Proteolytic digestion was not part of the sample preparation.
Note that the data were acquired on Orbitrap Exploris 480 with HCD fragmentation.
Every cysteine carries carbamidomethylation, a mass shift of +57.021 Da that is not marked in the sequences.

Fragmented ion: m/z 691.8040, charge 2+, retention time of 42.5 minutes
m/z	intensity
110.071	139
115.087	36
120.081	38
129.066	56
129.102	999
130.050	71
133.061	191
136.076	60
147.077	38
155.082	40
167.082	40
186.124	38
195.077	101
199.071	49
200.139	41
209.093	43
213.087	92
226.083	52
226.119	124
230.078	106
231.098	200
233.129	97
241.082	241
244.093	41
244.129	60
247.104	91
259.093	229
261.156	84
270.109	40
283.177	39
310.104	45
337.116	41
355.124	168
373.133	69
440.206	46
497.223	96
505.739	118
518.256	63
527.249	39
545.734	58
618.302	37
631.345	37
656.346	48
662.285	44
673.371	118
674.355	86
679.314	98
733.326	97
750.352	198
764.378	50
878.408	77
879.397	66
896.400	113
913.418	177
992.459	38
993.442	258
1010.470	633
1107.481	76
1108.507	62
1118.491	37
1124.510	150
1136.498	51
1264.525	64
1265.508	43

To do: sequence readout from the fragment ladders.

The precursor sits at m/z 691.8040 with charge 2+, so the neutral mass is 1381.593 Da.

Here is the y series, read from the C-terminus and starting from water plus a proton (19.018):
y1 133.061: +114.043 = N
y2 247.104: +114.043 = N
y? 679.314: +432.210 = an unresolved gap
y? 750.352: +71.038 = A
y? 913.418: +163.066 = Y
y? 1010.470: +97.052 = P
y? 1124.510: +114.040 = N
The last y ion falls 258.09 short of MH+, which corresponds to possibly E + E

Beginning at a proton (1.007), read the b ions from the N-terminus:
b2 259.093: +258.086 = possibly E + E
b3 373.133: +114.040 = N
b? 1136.498: +763.365 = an unresolved gap
Going from the last b ion to the whole peptide (MH+ minus water): 228.09 = a mass that would fit D + L/I, or E + V, or M + P, or N + N

So far the sequence reads {258.086}NPYA{432.210}NN, with masses in place of the unread parts.

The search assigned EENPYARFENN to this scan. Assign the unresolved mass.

EE weighs 258.085, for the gap of 258.086.
RFE weighs 432.212, for the gap of 432.210.
The peptide's calculated mass is 1381.590 Da.

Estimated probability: 99%
Matched peaks:
  120.081 F immonium
  133.061 y1
  136.076 Y immonium
  226.083 EN-H2O internal
  230.078 y2-NH3
  231.098 a2
  241.082 b2-H2O
  244.093 EN internal
  247.104 y2
  259.093 b2
  355.124 b3-H2O
  373.133 b3
  497.223 y8-NH3++
  505.739 y8++
  662.285 y5-NH3
  679.314 y5
  733.326 y6-NH3
  750.352 y6
  764.378 PYARFE internal
  913.418 y7
  992.459 y8-H2O
  993.442 y8-NH3
  1010.470 y8
  1107.481 y9-NH3
  1108.507 a9
  1118.491 b9-H2O
  1124.510 y9
  1136.498 b9